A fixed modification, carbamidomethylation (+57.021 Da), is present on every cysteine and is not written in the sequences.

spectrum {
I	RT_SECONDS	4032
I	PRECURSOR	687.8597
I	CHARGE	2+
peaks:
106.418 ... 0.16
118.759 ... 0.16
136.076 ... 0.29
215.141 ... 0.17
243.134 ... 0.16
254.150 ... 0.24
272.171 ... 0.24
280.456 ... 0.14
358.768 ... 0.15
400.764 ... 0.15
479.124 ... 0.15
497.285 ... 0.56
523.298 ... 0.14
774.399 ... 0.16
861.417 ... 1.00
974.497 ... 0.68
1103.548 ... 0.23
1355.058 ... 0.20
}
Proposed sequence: ASIEISNYPQPR
Posterior probability: 90%
Lower-ranked matches: n/a
Elemental formula: C60H95N17O20
Explained intensity: 75%
Backbone bonds with an ion: 5 of 11
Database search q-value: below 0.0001
Protein match: Phospholipid-transporting ATPase ABCA3 (Abca3, Q8R420)
Precursor neutral mass: 1373.705 Da
Order not shown by the fragments: A1-E4, N7-Y8, P9-Q10, P11-R12
Fragment assignments: 136.076: Imm-Y, 215.141: int IE-CO, 243.134: int IE, 254.150: b3-H2O, 272.171: y2, 497.285: y4, 774.399: y6, 861.417: y7, 974.497: y8, 1103.548: b10

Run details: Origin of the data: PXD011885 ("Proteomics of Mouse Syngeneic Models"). The sample was obtained from Mus musculus. Experimental condition: strain: RENCA; tumor type: renal cancer; extract: membrane-enriched fraction. Cleaved with trypsin. Acquisition details: instrument Q Exactive, fragmentation HCD.